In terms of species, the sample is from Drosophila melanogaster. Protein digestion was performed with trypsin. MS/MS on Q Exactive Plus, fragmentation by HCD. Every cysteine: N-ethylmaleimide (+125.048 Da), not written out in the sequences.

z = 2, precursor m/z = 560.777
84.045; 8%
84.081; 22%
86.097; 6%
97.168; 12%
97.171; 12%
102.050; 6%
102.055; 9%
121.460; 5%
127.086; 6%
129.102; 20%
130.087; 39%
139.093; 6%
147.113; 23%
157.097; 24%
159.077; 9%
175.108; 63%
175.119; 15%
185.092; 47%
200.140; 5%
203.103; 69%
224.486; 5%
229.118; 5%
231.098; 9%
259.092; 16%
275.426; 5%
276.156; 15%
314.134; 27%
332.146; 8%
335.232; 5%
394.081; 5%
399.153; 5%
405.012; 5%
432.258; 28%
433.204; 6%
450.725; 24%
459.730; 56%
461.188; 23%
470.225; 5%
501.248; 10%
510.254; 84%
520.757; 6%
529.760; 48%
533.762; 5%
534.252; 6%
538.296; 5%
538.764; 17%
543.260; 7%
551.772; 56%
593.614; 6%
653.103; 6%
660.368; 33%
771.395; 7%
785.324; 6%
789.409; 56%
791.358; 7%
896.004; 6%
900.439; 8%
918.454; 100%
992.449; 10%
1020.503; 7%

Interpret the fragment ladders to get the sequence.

Precursor: m/z 560.777; charge: 2+; neutral mass: 1119.539 Da.

From the C-terminus, the y series, with water plus one proton (19.018) as its origin:
y1 147.113: +128.095 = K
y2 276.156: +129.043 = E
y3 432.258: +156.102 = R
y5 660.368: +228.110 = tentatively D + L/I, or E + V, or M + P, order unknown
y6 789.409: +129.041 = E
y7 918.454: +129.045 = E
Final y -> MH+: 202.09 = tentatively A + M, or T + T, order unknown

b ions, from the N-terminus, starting at a proton (1.007):
b2 203.103: +202.096 = tentatively A + M, or T + T, order unknown
b3 332.146: +129.043 = E
b4 461.188: +129.042 = E

The steps fix [202.096 Da]EE[228.110 Da]REK, where a mass stands for residues that they leave open.

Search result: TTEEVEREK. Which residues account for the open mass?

The gap of 202.096 is TT, calculated 202.095.
The gap of 228.110 is VE, calculated 228.111.
The whole peptide comes to 1119.541 Da, against 1119.539 measured.

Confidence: very strong
Assignments: 84.045 = imm(E-H2O); 84.081 = imm(K-NH3); 102.055 = imm(E); 129.102 = y1-H2O; 130.087 = y1-NH3; 147.113 = y1; 175.108 = a2; 185.092 = b2-H2O; 203.103 = b2; 229.118 = internal EV; 231.098 = internal TE; 259.092 = internal EE; 276.156 = y2; 314.134 = b3-H2O; 332.146 = b3; 432.258 = y3; 450.725 = y7-H2O^2+; 459.730 = y7^2+; 461.188 = b4; 501.248 = y8-H2O^2+; 510.254 = y8^2+; 551.772 = precursor-H2O^2+; 660.368 = y5; 771.395 = y6-H2O; 789.409 = y6; 900.439 = y7-H2O; 918.454 = y7